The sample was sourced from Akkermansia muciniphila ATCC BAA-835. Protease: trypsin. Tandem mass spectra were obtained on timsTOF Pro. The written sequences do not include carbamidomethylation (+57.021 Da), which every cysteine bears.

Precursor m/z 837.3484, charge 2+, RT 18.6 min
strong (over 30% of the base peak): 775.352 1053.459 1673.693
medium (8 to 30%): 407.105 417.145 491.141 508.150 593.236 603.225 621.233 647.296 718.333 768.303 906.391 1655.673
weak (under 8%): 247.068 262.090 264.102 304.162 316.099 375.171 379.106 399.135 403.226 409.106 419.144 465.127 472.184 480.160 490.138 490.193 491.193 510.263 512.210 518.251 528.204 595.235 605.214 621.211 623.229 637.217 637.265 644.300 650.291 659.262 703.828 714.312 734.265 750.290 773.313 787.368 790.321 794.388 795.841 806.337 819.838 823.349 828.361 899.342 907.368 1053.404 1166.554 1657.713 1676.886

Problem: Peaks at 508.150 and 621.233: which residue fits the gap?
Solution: The two peaks differ by 113.083; this matches leucine or isoleucine (L/I), residue mass 113.084.

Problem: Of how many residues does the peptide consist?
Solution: The peptide has 14 residues.

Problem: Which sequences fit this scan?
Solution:
1. MDCTIFMGAEDVER, 0.99

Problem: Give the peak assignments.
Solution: 304.162: y2, 379.106: a3, 403.226: y3, 407.105: b3, 490.138: b4-18, 490.193: internal DCTI, 508.150: b4, 518.251: y4, 593.236: a5, 603.225: b5-18, 621.233: b5, 647.296: y5, 714.312: y12^2+, 718.333: y6, 750.290: b6-18, 768.303: b6, 775.352: y7, 899.342: b7, 906.391: y8, 1053.459: y9, 1166.554: y10, 1673.693: prec

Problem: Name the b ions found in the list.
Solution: b3, b4, b5, b6 and b7.

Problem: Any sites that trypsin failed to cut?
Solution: Zero.

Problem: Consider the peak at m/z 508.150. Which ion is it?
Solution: Identity of m/z 508.150: b4 - the first 4 residues (MDCT), charge 1+.